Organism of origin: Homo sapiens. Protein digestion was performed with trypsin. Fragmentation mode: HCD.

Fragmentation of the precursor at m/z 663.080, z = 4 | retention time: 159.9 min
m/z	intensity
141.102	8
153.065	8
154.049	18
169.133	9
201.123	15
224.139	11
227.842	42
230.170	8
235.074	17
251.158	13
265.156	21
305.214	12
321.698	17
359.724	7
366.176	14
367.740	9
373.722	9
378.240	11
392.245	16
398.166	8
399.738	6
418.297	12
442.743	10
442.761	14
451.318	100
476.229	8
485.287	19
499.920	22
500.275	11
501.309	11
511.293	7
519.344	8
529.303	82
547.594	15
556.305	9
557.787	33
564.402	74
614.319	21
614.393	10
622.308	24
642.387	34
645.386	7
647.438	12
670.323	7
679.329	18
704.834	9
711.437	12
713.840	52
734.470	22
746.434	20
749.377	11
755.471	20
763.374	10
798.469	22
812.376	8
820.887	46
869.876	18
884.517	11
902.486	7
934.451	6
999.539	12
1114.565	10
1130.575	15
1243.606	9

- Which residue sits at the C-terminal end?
  Lysine (K).

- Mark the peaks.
  y1: 451.318
b2: 529.303
y2: 564.402
b10-H3PO4^2+: 713.840
b12-H3PO4^2+: 820.887
b3: 642.387
b7^2+: 557.787
b8^2+: 622.308
y4-CH4SO: 734.470
y4: 798.469
b2^2+: 265.156
b4: 755.471
b12^2+: 869.876
b9^2+: 679.329
int(SM[Oxidation]): 235.074
b3^2+: 321.698
b1: 392.245
int(IS): 201.123
b5^2+: 442.761
y3: 711.437
b6: 999.539
tag ion: 305.214
y3-CH4SO: 647.438
b4^2+: 378.240
b6^2+: 500.275
b5: 884.517
a2: 501.309
a3: 614.393
b11-H3PO4^2+: 763.374
b7: 1114.565
y4-CH4SO^2+: 367.740
b8: 1243.606
b9-H2O^2+: 670.323
b2-H2O: 511.293
y4^2+: 399.738

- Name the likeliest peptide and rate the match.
    [TMTpro]-SHILEDDENS[Phospho]VDISM[Oxidation]LK[TMTpro]: 99%

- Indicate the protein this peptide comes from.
  WD repeat and HMG-box DNA-binding protein 1 (WDHD1, O75717), residues 374 to 390.

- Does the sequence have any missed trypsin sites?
  It has none.

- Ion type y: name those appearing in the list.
  y1, y2, y3 and y4.